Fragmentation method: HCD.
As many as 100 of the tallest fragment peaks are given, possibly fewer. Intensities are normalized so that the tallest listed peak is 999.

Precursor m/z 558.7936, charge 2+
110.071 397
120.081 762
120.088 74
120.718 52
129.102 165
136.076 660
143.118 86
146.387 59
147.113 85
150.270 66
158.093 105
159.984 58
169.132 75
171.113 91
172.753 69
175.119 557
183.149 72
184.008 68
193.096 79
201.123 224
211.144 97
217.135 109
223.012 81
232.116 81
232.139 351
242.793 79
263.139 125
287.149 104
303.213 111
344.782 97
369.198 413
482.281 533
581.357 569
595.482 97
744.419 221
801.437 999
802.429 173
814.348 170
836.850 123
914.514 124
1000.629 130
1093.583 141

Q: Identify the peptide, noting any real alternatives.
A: SDLGYVIHGR 99%

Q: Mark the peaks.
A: 110.071 -> H immonium; 136.076 -> Y immonium; 143.118 -> int(LG-28); 158.093 -> y1-17; 171.113 -> int(LG); 175.119 -> y1; 232.139 -> y2; 263.139 -> int(YV); 369.198 -> y3; 482.281 -> y4; 581.357 -> y5; 744.419 -> y6; 801.437 -> y7; 914.514 -> y8

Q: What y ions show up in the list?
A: y1, y2, y3, y4, y5, y6, y7 and y8.

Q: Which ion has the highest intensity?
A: The signal at m/z 801.437 corresponds to y7, namely the last 7 residues (GYVIHGR), charge 1+.